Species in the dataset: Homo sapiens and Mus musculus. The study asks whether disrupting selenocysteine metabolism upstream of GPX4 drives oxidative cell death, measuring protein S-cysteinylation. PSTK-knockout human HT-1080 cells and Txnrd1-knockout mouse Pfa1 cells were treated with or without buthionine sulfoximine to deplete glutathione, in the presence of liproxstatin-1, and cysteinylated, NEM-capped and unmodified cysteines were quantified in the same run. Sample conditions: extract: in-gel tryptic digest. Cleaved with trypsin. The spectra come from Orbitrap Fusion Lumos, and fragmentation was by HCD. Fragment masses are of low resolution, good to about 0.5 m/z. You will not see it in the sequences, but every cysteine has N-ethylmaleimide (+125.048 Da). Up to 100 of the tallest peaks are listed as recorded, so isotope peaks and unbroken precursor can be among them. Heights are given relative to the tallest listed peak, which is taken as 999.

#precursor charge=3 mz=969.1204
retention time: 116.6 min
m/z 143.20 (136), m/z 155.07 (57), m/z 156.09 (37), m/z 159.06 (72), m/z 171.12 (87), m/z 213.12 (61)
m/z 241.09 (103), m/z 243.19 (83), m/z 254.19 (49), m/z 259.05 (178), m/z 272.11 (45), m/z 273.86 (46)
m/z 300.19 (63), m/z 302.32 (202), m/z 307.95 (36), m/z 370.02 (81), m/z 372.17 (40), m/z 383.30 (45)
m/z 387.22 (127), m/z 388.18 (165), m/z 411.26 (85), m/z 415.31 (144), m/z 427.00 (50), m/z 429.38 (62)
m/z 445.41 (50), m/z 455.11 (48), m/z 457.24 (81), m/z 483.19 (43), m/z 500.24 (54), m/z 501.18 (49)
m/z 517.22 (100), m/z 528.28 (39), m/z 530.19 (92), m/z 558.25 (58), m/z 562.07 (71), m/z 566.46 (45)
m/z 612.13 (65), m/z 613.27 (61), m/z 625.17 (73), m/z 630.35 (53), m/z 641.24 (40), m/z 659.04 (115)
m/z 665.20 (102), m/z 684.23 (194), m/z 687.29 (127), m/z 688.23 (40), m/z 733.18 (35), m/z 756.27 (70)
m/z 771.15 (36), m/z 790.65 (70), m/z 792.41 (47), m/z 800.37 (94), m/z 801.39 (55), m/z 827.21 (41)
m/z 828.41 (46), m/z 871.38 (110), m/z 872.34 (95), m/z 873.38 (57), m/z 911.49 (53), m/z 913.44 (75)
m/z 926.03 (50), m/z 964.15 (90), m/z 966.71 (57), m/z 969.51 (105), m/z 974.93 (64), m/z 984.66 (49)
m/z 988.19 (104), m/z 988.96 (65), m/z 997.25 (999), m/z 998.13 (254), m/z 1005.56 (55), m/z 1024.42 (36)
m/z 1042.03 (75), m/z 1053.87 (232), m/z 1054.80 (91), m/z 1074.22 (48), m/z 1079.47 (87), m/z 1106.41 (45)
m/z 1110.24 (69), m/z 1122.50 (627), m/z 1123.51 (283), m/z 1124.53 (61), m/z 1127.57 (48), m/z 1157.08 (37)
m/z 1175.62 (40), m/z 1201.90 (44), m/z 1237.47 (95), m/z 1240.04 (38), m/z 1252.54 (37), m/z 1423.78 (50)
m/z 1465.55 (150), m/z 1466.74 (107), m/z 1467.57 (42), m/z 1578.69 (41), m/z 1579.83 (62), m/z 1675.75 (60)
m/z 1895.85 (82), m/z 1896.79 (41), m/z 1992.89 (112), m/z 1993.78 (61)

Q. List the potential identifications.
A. GIEEEEILPGFILCDPNNLCHSGR - high, 99%

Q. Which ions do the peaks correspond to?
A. 684.23: y5 | 911.49: y7 | 1122.50: y9 | 1237.47: y10 | 1465.55: y11 | 1578.69: y12 | 1895.85: y15 | 1992.89: y16 | 997.25: y16++ | 665.20: y16+++ | 1053.87: y17++ | 1110.24: y18++ | 171.12: b2 | 300.19: b3 | 558.25: b5 | 687.29: b6 | 800.37: b7 | 913.44: b8 | 457.24: b8++ | 411.26: b4-H2O | 143.20: a2 | 272.11: a3 | 530.19: a5 | 688.23: b6 iso1 | 801.39: b7 iso1 | 1123.51: y9 iso1 | 1466.74: y11 iso1 | 1896.79: y15 iso1 | 1993.78: y16 iso1

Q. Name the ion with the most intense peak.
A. The identity of the m/z 997.25 peak is y16++: the last 16 residues (PGFILCDPNNLCHSGR), charge 2+.

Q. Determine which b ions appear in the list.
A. b2, b3, b5, b6, b7 and b8.

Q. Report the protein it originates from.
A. Eukaryotic peptide chain release factor GTP-binding subunit ERF3A (GSPT1, P15170, Homo sapiens), residues 368 to 391.

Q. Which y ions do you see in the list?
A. y5, y7, y9, y10, y11, y12, y15, y16, y17 and y18.